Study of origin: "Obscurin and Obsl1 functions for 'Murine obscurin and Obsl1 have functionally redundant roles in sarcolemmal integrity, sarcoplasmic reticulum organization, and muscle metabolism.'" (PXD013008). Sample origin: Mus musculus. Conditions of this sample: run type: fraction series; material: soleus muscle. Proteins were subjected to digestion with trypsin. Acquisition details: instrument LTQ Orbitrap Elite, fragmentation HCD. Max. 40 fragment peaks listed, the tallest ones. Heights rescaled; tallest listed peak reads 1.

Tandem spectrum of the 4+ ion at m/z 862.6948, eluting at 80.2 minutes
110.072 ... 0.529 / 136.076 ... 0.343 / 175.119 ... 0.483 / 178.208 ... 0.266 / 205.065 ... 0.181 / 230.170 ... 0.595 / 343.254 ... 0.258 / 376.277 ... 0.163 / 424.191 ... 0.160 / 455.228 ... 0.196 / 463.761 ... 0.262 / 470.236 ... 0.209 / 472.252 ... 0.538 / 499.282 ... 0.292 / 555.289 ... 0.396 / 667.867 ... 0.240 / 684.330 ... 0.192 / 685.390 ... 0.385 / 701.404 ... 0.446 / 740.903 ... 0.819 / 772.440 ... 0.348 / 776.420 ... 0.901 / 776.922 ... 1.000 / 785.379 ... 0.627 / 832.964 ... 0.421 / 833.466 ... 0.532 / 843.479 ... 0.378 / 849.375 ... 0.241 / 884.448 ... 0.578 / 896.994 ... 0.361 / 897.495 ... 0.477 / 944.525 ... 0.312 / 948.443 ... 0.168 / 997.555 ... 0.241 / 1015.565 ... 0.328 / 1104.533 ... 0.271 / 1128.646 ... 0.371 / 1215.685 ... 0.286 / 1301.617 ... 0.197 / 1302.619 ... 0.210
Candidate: [TMT6plex]-LAASEAATAISHQAIQILGGM[Oxidation]GYVTEM[Oxidation]PAER (very high)
Mods: a TMT 6/10/11-plex tag on the N-terminus, oxidation on M21 and oxidation on M27; Precursor error: +3.6 ppm; Matched intensity: 87%; Backbone bonds with an ion: 16 of 30; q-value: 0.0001; Protein: Short-chain specific acyl-CoA dehydrogenase, mitochondrial (Acads, Q07417); Precursor neutral mass: 3446.750 Da
Fragment matches:
| m/z | ion |
|---|---|
| 110.072 | H immonium |
| 136.076 | Y immonium |
| 175.119 | y1 |
| 205.065 | GM[Oxidation] internal |
| 230.170 | cleaved tag |
| 343.254 | b1 |
| 424.191 | SHQA internal |
| 455.228 | y4-NH3 |
| 472.252 | y4 |
| 555.289 | y5-CH4SO |
| 667.867 | b12-H2O^2 |
| 684.330 | y6-CH4SO |
| 701.404 | b5 |
| 740.903 | b13^2 |
| 772.440 | b6 |
| 776.420 | b14^2 |
| 776.922 | b14^2 isotope |
| 785.379 | y7-CH4SO |
| 832.964 | b15^2 |
| 833.466 | b15^2 isotope |
| 843.479 | b7 |
| 849.375 | y7 |
| 884.448 | y8-CH4SO |
| 896.994 | b16^2 |
| 897.495 | b16^2 isotope |
| 944.525 | b8 |
| 948.443 | y8 |
| 997.555 | b9-H2O |
| 1015.565 | b9 |
| 1104.533 | y10-CH4SO |
| 1128.646 | b10 |
| 1215.685 | b11 |